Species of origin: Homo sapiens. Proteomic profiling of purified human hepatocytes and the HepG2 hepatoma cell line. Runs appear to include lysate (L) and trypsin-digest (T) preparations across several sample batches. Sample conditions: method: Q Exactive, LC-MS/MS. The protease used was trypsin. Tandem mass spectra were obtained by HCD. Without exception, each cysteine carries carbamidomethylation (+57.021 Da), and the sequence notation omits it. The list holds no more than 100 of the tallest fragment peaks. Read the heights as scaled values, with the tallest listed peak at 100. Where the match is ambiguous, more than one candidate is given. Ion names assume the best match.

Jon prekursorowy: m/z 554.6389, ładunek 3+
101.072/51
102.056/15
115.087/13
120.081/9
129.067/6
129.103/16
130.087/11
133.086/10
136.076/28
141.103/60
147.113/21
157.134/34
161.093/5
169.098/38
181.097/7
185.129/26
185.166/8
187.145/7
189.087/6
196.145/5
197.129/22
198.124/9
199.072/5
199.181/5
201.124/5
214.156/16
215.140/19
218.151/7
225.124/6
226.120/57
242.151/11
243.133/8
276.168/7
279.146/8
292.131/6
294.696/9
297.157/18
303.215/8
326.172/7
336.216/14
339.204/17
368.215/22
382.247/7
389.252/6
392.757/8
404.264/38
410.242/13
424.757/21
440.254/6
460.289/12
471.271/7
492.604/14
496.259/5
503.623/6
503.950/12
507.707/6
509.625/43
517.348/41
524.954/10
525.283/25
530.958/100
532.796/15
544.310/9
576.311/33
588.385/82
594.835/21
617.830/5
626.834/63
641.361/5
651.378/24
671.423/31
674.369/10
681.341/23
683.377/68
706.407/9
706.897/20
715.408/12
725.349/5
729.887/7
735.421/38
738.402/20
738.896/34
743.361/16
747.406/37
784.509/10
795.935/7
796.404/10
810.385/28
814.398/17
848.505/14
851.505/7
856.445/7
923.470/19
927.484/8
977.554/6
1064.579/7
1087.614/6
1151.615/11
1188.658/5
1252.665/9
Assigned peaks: y1 (147.113); y2 (303.215); y3 (404.264); y4 (517.348); y5 (588.385); y5++ (294.696); y6 (735.421); y6++ (368.215); y7 (848.505); y7++ (424.757); y8 (977.554); y9 (1064.579); y9++ (532.796); y10 (1151.615); y10++ (576.311); y11 (1252.665); y11++ (626.834); y12++ (683.377); y13++ (747.406); y14++ (795.935); y14+++ (530.958); b2 (169.098); b3 (297.157); b4 (410.242); b8 (814.398); b9 (927.484); y1-H2O (129.103); y1-NH3 (130.087); y6-CH4SO (671.423); y6-CH4SO++ (336.216); y7-CH4SO (784.509); y7-CH4SO++ (392.757); y10-CH4SO (1087.614); y10-CH4SO++ (544.310); y11-CH4SO (1188.658); y11-CH4SO++ (594.835); y11-H2O++ (617.830); y12-CH4SO++ (651.378); y12-H2O++ (674.369); y13-CH4SO++ (715.408); y13-H2O++ (738.402); y13-NH3++ (738.896); b3-H2O (279.146); a2 (141.103); a4 (382.247); AI-CO internal (157.134); TS-CO internal (161.093); AI internal (185.129); LT-CO internal (187.145); TS internal (189.087); LT-H2O internal (197.129); PQ-CO internal (198.124); QL-CO internal (214.156); LT internal (215.140); EL-H2O internal (225.124); PQ internal (226.120); QL internal (242.151); EL internal (243.133); PQL internal (339.204); PQLT internal (440.254); imm Q (101.072); imm E (102.056)
Proposed peptide: APQLTSSELM[+15.9949]AITRK [secure]
PTMs: oxidation on M10
Calculated monoisotopic mass: 1660.8818 Da
Cleavages seen: 14 of 14
Species: Homo sapiens
Precursor neutral mass: 1660.895 Da
Order not fixed by the main ion series: none